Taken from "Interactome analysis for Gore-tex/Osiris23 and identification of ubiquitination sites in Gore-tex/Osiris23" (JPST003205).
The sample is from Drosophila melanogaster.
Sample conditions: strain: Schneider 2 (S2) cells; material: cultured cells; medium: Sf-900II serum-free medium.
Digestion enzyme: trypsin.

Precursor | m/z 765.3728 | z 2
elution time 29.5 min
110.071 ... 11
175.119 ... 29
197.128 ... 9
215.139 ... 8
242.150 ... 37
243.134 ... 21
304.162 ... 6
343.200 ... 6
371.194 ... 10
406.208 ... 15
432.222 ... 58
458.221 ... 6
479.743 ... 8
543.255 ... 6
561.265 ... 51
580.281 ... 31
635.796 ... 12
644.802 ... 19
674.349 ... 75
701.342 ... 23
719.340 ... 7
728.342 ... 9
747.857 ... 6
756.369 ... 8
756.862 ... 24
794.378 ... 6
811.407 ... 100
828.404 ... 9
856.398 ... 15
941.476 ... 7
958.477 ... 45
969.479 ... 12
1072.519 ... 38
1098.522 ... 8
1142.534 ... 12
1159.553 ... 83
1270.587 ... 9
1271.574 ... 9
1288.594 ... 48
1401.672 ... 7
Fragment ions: 110.07 imm. H; 175.12 y1; 215.14 LE-CO internal; 242.15 b3; 243.13 LE internal; 304.16 y2; 343.20 a4; 371.19 b4; 406.21 y7 2+; 432.22 y4; 458.22 b5; 479.74 y8 2+; 543.26 y5-H2O; 561.27 y5; 580.28 y10 2+; 635.80 y11-H2O 2+; 644.80 y11 2+; 674.35 y6; 701.34 y12 2+; 719.34 b7; 728.34 y13-NH3 2+; 756.37 precursor-H2O 2+; 756.86 precursor-NH3 2+; 794.38 y7-NH3; 811.41 y7; 828.40 a8; 856.40 b8; 958.48 y8; 969.48 b9; 1072.52 y9; 1098.52 b10; 1142.53 y10-NH3; 1159.55 y10; 1270.59 y11-H2O; 1271.57 y11-NH3; 1288.59 y11; 1401.67 y12
Leading candidate: GALESNFHLEGAER, 99%
Elemental formula: C65H100N20O23 | Calculated monoisotopic mass: 1528.7270 Da | Share of listed intensity explained: 98% | Cleavages seen: 11 of 13 | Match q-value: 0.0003 | Protein match: Adipocyte plasma membrane-associated protein Hemomucin (Hmu, Q9VB46) | Residues: 48-61 | Taxon: Drosophila melanogaster | Residues the ladder does not order: G1-A2, G11-A12